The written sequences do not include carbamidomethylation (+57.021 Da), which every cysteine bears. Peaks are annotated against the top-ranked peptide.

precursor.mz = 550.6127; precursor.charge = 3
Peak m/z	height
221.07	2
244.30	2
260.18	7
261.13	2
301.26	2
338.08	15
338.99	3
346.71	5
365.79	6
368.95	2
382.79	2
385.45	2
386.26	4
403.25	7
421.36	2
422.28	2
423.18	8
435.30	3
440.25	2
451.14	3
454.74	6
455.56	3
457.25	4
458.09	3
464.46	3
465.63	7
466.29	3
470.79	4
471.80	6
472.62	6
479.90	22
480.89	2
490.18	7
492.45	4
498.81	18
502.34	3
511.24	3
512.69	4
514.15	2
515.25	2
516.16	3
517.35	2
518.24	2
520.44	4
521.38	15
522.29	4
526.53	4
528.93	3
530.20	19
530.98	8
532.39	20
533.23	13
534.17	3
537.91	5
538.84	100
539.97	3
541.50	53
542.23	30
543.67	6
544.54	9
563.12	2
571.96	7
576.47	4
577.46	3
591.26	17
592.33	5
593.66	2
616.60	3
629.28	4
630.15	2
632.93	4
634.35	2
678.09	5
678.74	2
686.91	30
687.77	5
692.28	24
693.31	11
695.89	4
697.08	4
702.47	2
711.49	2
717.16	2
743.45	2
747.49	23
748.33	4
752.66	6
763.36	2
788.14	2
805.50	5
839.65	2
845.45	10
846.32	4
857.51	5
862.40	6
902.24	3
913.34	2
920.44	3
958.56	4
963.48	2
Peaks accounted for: 260.18: y2; 490.18: y4; 591.26: y5; 692.28: y6; 920.44: y8; 511.24: y9++; 386.26: b4; 629.28: b6; 845.45: b8; 423.18: b8++; 479.90: b9++; 530.20: b10++; 521.38: b10-H2O++; 686.91: b13-H2O++; 544.54: parent-H2O+++; 592.33: y5 iso1; 630.15: b6 iso1; 693.31: y6 iso1; 846.32: b8 iso1
Candidates:
1. KGVTQDTDLTTDDLK | 0.99
Formula: C68H116N18O29; Monoisotopic mass: 1648.8156 Da; Mass error: +0.4 ppm; Backbone bonds with an ion: 8 of 14; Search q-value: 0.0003; Protein match: Pyruvate, phosphate dikinase (KP509_21G000900, A0A8T2S8S2); Protein's organism: Ceratopteris richardii; Precursor neutral mass: 1648.816 Da; Residues the ladder does not order: K1-T4, Q5-D6, L14-K15

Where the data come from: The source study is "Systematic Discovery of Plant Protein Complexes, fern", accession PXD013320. Taxon: Ceratopteris richardii. Experimental condition: run type: fraction series; material: frond extract; extract: native extract, size exclusion chromatography. enzyme=trypsin. MS used: Orbitrap Fusion. MS2 resolution: low (0.5 m/z tolerance).